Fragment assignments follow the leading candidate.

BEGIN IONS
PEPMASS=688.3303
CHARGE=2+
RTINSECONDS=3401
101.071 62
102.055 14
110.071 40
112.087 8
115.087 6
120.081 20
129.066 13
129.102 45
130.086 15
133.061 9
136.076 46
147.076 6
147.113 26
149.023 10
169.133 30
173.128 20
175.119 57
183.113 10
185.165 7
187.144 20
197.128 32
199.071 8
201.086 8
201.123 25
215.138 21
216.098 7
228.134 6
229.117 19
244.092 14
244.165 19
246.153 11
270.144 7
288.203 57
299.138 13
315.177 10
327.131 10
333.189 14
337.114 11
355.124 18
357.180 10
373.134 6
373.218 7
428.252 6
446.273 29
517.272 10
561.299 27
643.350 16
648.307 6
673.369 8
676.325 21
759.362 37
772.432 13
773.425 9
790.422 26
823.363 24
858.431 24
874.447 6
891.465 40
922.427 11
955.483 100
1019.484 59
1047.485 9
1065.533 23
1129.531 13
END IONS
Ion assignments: 175.12 is y1; 246.15 is y2; 333.19 is y3; 446.27 is y4; 561.30 is y5; 676.33 is y6; 823.36 is y7; 922.43 is y8; 1019.48 is y9; 229.12 is b2; 357.18 is b3; 315.18 is y3-H2O; 759.36 is y7-CH4SO; 858.43 is y8-CH4SO; 955.48 is y9-CH4SO; 1129.53 is y10-H2O; 201.12 is a2; 101.07 is imm Q; 112.09 is imm R-NH3
Proposed sequence: IDQPVM(+15.99)DDLSAR (99%)
Modified residues: oxidation on M6 | Elemental formula: C56H94N16O22S | Theoretical neutral mass: 1374.6449 Da | Precursor mass error: +0.8 ppm | Bond coverage: 10 of 11 | Neutral mass: 1374.646 Da | Order taken from the database: I1-D2

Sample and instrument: The sample was sourced from Schistosoma mansoni. Experimental condition: material: male head; time: adult, 45 days after mouse infection; sex: male. The protease used was trypsin.